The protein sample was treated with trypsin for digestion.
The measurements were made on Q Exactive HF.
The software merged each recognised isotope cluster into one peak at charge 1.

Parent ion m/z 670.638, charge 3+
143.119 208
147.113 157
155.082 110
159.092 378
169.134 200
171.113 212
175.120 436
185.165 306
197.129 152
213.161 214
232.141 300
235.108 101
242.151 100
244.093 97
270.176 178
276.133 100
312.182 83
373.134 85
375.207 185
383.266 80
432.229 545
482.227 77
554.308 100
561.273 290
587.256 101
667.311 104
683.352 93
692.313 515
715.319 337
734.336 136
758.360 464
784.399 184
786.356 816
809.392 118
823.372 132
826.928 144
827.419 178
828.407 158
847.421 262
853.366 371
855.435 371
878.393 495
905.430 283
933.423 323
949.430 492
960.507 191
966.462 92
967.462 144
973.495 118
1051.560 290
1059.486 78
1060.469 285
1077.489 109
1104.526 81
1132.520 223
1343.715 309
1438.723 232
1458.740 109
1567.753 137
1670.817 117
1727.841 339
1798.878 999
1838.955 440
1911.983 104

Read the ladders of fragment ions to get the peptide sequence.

The precursor, m/z 670.638 with charge state 3+, has neutral mass 2008.892 Da.

y series, reading in from the C-terminus, initial value water plus a proton (19.018):
y1 147.113: +128.095 = K
y3 375.207: +228.094 = a mass that would fit D + L/I, or E + V, or M + P, or N + N
y4 432.229: +57.022 = G
y5 561.273: +129.044 = E
y6 692.313: +131.040 = M
y7 878.393: +186.080 = W
y8 949.430: +71.037 = A
y9 1077.489: +128.059 = Q
Difference between MH+ and the last y ion: 932.41 = a stretch that the mass alone does not identify

From a start of one proton (1.007), the b ions read from the N-terminal end:
b? 587.256: +586.249 = a stretch that the mass alone does not identify
b? 715.319: +128.063 = Q
b? 786.356: +71.037 = A
b? 933.423: +147.067 = F
b? 1132.520: +199.097 = a mass that would fit A + Q

Partial sequence: <gap 586.249>QAFQAWMEG<gap 228.094>K.

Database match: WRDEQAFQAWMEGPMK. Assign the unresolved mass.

- WRDE: calculated 586.250, observed 586.249
- PM: calculated 228.093, observed 228.094
Whole peptide: calculated 2008.892 Da, measured 2008.892.

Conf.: almost certain
Annotated peaks: 147.113: y1, 159.092: imm(W), 373.134: internal DEQ, 375.207: y3, 432.229: y4, 561.273: y5, 587.256: b4, 692.313: y6, 715.319: b5, 758.360: a6, 786.356: b6, 878.393: y7, 905.430: a7, 933.423: b7, 949.430: y8, 1059.486: y9-H2O, 1060.469: y9-NH3, 1077.489: y9, 1104.526: a9, 1132.520: b9